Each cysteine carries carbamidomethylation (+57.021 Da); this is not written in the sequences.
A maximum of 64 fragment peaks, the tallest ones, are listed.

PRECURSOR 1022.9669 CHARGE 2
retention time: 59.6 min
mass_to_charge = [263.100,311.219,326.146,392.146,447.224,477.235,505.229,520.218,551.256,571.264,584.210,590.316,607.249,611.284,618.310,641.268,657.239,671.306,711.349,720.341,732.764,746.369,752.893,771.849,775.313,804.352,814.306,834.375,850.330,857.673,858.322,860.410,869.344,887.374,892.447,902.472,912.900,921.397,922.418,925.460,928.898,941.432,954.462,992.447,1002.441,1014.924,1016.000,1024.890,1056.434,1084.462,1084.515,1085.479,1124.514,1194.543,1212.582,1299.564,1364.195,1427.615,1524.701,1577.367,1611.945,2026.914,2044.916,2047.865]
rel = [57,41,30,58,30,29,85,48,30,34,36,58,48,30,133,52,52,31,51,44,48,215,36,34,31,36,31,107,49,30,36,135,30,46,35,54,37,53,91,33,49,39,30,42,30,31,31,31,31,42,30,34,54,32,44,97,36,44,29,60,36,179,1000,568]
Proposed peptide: FDELLQNTYSVQSEEDK 99%
Modified residues: none
Chemical formula: C88H133N21O35
Theoretical neutral mass: 2043.9273 Da
Bond coverage: 11 of 16
From protein: SE-cephalotoxin-like (LOC116055156, A0A8C9YIH3)
Residues whose order the peaks leave open: F1-D2, V11-Q12, E14-K17
Peak assignments: 263.10: b2; 392.15: b3; 505.23: b4; 520.22: y4; 590.32: a5; 607.25: y5; 618.31: b5; 641.27: y11-18(2+); 746.37: b6; 834.38: y7; 860.41: b7; 921.40: y8; 1084.46: y9; 1124.51: b9; 1194.54: b10-17; 1299.56: y11; 1427.62: y12; 2044.92: precursor

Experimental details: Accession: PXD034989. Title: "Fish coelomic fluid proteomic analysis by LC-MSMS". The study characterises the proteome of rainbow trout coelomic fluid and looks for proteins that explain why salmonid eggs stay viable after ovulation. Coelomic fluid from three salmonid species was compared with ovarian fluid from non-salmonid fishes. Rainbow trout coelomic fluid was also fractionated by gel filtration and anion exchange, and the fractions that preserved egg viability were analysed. Protease: trypsin. The spectra were recorded on timsTOF Pro.